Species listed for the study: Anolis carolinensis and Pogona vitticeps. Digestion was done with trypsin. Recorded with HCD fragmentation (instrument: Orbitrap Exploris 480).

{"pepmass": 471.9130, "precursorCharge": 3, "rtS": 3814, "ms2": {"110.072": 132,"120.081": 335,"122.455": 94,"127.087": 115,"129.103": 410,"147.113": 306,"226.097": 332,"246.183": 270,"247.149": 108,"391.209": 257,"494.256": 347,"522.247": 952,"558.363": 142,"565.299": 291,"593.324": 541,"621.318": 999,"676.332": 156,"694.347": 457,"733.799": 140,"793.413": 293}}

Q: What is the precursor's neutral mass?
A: 1412.717 Da = 3 × (m/z − 1.00728).

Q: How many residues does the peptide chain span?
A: 12 residues.

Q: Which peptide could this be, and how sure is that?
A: RFSMVVEDGFVK, probability 0.99

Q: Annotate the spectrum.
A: F immonium 120.081, y1-H2O 129.103, y1 147.113, y2 246.183, b3 391.209, a4 494.256, b4 522.247, y5 565.299, a5 593.324, b5 621.318, y6-H2O 676.332, y6 694.347, y7 793.413